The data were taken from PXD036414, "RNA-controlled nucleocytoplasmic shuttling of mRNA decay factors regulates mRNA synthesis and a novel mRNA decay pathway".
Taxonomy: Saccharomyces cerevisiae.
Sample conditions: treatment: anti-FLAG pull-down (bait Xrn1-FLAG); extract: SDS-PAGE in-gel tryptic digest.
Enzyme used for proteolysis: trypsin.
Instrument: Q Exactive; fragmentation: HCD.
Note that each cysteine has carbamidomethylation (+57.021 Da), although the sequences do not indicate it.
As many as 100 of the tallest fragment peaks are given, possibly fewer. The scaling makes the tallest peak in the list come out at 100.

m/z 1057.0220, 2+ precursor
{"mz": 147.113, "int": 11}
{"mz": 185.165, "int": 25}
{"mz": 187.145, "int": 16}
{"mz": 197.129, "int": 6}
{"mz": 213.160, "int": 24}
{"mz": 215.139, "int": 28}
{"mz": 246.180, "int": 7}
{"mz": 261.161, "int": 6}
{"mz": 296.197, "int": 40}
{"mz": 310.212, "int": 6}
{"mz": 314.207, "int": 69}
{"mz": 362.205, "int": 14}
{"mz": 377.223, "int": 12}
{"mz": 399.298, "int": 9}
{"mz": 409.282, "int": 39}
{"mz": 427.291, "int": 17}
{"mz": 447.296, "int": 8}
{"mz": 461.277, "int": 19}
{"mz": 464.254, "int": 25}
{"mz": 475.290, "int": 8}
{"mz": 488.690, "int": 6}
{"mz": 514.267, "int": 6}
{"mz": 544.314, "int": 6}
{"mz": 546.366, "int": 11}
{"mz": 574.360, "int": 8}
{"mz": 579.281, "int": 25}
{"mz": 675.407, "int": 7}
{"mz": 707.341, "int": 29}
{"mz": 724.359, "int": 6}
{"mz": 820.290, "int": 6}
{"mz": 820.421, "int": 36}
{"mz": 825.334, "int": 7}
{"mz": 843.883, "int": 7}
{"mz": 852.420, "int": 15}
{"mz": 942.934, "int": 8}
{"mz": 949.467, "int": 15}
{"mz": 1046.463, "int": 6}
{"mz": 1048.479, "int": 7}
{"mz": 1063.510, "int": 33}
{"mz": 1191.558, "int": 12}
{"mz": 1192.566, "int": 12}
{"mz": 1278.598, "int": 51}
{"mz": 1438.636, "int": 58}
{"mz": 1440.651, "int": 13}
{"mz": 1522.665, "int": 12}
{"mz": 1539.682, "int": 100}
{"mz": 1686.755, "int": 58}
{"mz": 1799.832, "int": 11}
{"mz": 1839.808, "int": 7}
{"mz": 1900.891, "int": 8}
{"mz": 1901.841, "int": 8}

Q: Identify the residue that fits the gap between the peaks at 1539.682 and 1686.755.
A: Subtraction gives 147.073, which matches the residue mass of phenylalanine (F) (147.068).

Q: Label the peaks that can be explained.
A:
- y1, 147.113
- a2, 185.165
- int(IT-28), 187.145
- int(IT-18), 197.129
- b2, 213.160
- int(IT), 215.139
- y2, 246.180
- int(LF), 261.161
- b3-18, 296.197
- b3, 314.207
- int(TLF), 362.205
- y3, 377.223
- a4, 399.298
- b4-18, 409.282
- b4, 427.291
- y4, 464.254
- int(ITLF), 475.290
- a5, 546.366
- b5, 574.360
- y5, 579.281
- b6, 675.407
- y6, 707.341
- y7, 820.421
- y14^2+, 843.883
- y8, 949.467
- y9, 1063.510
- y10, 1191.558
- y10 M+1, 1192.566
- y11, 1278.598
- y12, 1438.636
- y13-17, 1522.665
- y13, 1539.682
- y14, 1686.755
- y15, 1799.832
- y16, 1900.891

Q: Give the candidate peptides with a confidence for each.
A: VITLFTCSQNELQDSMVK
Confidence: firm, 99%

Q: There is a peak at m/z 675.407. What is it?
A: At m/z 675.407 the ion is b6, which denotes the first 6 residues (VITLFT), charge 1+.

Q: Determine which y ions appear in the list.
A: y1, y2, y3, y4, y5, y6, y7, y8, y9, y10, y11, y12, y13, y14, y15 and y16.